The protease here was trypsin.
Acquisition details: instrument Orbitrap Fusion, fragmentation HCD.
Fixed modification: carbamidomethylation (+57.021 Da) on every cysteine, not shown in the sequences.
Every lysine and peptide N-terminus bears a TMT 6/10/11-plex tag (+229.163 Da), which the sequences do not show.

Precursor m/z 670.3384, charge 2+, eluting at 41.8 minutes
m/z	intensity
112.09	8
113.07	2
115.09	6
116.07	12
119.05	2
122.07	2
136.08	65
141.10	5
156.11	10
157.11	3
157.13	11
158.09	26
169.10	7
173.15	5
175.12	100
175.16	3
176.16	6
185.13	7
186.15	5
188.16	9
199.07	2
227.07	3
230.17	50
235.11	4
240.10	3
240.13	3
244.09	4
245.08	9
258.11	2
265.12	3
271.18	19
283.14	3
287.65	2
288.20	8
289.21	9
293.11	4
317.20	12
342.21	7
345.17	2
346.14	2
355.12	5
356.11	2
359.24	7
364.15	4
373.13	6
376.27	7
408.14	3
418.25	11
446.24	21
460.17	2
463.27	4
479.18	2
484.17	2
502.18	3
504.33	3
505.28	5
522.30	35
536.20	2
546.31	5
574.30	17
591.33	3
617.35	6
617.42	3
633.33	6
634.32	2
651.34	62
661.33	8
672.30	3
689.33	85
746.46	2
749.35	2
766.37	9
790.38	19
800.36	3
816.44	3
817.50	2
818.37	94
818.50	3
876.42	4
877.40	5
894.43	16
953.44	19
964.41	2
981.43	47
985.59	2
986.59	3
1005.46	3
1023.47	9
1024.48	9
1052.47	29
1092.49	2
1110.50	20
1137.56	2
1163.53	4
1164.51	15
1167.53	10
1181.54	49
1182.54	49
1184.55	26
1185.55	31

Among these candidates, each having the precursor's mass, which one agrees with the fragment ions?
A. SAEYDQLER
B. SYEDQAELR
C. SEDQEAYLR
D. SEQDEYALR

D (SEQDEYALR). Compare the matched b and y ions: 3 for A, 5 for B, 11 for C and 15 for D.

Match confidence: high, 99%
Peak assignments:
  112.09 imm(R-NH3)
  136.08 imm(Y)
  157.11 y1-H2O
  157.13 internal AL-CO
  158.09 y1-NH3
  175.12 y1
  185.13 internal AL
  227.07 internal DE-H2O
  230.17 tag ion
  235.11 internal YA
  240.10 internal EQ-H2O
  244.09 internal QD
  245.08 internal DE
  258.11 internal EQ
  265.12 internal EY-CO
  271.18 y2-NH3
  288.20 y2
  289.21 a1
  293.11 internal EY
  317.20 b1
  342.21 y3-NH3
  346.14 internal EYA-H2O
  355.12 internal EQD-H2O
  359.24 y3
  364.15 internal EYA
  373.13 internal EQD
  408.14 internal DEY
  418.25 a2
  446.24 b2
  479.18 internal DEYA
  502.18 internal EQDE
  505.28 y4-NH3
  522.30 y4
  536.20 internal QDEY
  546.31 a3
  574.30 b3
  633.33 y5-H2O
  634.32 y5-NH3
  651.34 y5
  661.33 prec-H2O++
  672.30 b4-NH3
  689.33 b4
  749.35 y6-NH3
  766.37 y6
  790.38 a5
  800.36 b5-H2O
  818.37 b5
  876.42 y7-H2O
  877.40 y7-NH3
  894.43 y7
  953.44 a6
  964.41 b6-NH3
  981.43 b6
  1005.46 y8-H2O
  1023.47 y8
  1024.48 a7
  1052.47 b7